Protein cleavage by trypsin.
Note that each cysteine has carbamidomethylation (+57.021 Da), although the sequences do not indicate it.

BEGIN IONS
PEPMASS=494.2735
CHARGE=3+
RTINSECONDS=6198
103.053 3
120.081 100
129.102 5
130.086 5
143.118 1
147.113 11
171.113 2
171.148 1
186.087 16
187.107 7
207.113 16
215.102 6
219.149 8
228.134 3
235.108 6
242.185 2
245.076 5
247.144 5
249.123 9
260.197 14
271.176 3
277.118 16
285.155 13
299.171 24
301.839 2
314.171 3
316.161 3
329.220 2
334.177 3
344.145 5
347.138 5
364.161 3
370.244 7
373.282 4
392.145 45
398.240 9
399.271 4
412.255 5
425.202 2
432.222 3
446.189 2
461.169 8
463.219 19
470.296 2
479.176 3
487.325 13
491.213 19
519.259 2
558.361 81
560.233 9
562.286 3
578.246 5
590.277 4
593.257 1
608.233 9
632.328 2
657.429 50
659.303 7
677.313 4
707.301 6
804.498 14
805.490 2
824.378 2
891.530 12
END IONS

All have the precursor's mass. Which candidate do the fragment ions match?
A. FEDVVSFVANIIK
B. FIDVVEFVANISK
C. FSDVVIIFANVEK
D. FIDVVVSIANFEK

It's A: FEDVVSFVANIIK. Count the b and y ions that match: 15 for A, 1 for B, 2 for C and 1 for D.

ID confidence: confident
Annotation:
* 120.081 = immonium F
* 129.102 = y1-18
* 130.086 = y1-17
* 143.118 = internal VA-28
* 147.113 = y1
* 171.113 = internal VA
* 186.087 = internal AN
* 187.107 = internal VS
* 207.113 = internal SF-28
* 215.102 = internal DV
* 219.149 = internal FV-28
* 228.134 = internal NI
* 235.108 = internal SF
* 242.185 = y2-18
* 245.076 = internal ED
* 247.144 = internal FV
* 249.123 = a2
* 260.197 = y2
* 277.118 = b2
* 285.155 = internal VAN
* 299.171 = internal ANI
* 314.171 = internal DVV
* 329.220 = y6^2
* 334.177 = internal VSF
* 344.145 = internal EDV
* 373.282 = y3
* 392.145 = b3
* 398.240 = internal VANI
* 412.255 = internal ANII
* 432.222 = internal FVAN
* 463.219 = a4
* 470.296 = y4-17
* 487.325 = y4
* 491.213 = b4
* 558.361 = y5
* 562.286 = a5
* 590.277 = b5
* 657.429 = y6
* 659.303 = b6-18
* 677.313 = b6
* 804.498 = y7
* 824.378 = b7
* 891.530 = y8